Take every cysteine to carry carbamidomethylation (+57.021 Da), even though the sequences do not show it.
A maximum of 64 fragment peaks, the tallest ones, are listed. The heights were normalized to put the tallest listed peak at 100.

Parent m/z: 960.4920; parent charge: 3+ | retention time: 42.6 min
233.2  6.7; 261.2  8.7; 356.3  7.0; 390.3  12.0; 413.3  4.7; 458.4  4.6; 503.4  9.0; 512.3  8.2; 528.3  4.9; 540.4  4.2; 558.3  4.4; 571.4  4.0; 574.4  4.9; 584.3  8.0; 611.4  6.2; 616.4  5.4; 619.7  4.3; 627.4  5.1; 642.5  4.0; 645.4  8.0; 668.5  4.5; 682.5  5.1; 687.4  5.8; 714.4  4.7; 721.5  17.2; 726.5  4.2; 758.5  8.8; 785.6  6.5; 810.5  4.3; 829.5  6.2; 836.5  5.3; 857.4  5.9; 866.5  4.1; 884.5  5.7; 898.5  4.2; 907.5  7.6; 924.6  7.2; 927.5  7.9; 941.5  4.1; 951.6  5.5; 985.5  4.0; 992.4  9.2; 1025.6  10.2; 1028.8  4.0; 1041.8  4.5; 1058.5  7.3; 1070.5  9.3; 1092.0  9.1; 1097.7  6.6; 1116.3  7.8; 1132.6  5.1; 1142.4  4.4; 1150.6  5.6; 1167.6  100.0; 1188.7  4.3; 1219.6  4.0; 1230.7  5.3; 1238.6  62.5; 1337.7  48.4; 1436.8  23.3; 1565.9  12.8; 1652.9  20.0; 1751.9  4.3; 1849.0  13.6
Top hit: FLELLAAASDPVSEVVAPYADYHFVR (confident, 99%)
Chemical formula: C135H199N31O39
Theoretical neutral mass: 2878.4541 Da
Precursor mass error: +0.0 ppm
Share of listed intensity explained: 66%
Backbone bonds with an ion: 20 of 25
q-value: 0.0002
Residues whose order the peaks leave open: F1-L2, S9-D10, H23-R26
Fragment annotation: 558.3 (y4); 721.5 (y5); 836.5 (y6); 907.5 (y7); 1070.5 (y8); 1167.6 (y9); 584.3 (y9++); 1238.6 (y10); 1337.7 (y11); 1436.8 (y12); 1565.9 (y13); 1652.9 (y14); 1751.9 (y15); 1849.0 (y16); 1132.6 (y21++); 261.2 (b2); 390.3 (b3); 503.4 (b4); 616.4 (b5); 687.4 (b6); 758.5 (b7); 829.5 (b8); 540.4 (y4-H2O); 1150.6 (y9-NH3); 898.5 (b9-H2O); 233.2 (a2)

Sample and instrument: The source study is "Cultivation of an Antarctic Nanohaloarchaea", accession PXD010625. Experimental condition: run type: fraction series; organism: Candidatus Nanohaloarchaeum antarcticus with Halorubrum lacusprofundi (enrichment co-culture); material: cells (whole cell protein extract); extract: SDS-PAGE gel slice, in-gel trypsin digest; fraction: gel slice 52-95 kDa. Proteolysis: trypsin. Note that the instrument was Orbitrap Fusion Lumos. Low-resolution MS/MS; allow 0.5 m/z on fragment masses.